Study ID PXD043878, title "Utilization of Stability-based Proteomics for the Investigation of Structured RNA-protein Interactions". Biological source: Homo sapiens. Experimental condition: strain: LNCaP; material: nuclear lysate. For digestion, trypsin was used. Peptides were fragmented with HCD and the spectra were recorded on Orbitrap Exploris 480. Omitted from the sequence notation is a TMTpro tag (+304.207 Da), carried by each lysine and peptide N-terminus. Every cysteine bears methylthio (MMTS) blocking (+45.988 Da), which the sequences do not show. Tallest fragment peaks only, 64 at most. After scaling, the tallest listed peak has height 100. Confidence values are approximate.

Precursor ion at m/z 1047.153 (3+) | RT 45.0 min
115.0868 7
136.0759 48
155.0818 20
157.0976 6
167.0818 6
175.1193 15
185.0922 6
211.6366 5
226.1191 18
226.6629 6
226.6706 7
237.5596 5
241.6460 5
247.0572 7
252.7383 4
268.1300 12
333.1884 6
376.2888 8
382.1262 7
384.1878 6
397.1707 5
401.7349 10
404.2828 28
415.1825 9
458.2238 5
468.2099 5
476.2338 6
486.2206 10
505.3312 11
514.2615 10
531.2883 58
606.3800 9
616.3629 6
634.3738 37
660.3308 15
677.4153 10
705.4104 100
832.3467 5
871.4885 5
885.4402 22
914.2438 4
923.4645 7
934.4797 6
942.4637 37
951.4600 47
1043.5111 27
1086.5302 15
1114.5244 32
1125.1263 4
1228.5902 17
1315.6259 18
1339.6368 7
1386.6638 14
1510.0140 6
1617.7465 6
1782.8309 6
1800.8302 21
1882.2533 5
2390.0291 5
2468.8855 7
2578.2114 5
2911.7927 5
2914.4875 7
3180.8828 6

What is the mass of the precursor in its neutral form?
M = (m/z − 1.00728) × 3 = 3138.437 Da.

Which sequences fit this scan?
VTEAPCYPGAPSTEASGQTGPQEPTSAR
Confidence in the match: 0.99
Alternative assignments: -

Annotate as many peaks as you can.
136.0759 → imm(Y)
155.0818 → int. PG
157.0976 → int. PS-CO
167.0818 → int. PS-H2O
175.1193 → y1+
185.0922 → int. PS
226.1191 → int. PQ
247.0572 → int. PC
333.1884 → y3+
376.2888 → a1+
384.1878 → int. QTGP
404.2828 → b1+
415.1825 → int. PSTE
486.2206 → int. PSTEA
505.3312 → b2+
514.2615 → y5-NH3+
531.2883 → y5+
606.3800 → a3+
616.3629 → b3-H2O+
634.3738 → b3+
660.3308 → y6+
677.4153 → a4+
705.4104 → b4+
885.4402 → y8+
923.4645 → a6+
942.4637 → y9+
951.4600 → b6+
1043.5111 → y10+
1086.5302 → a7+
1114.5244 → b7+
1228.5902 → y12+
1315.6259 → y13+
1339.6368 → b10+
1386.6638 → y14+
1782.8309 → y18-H2O+
1800.8302 → y18+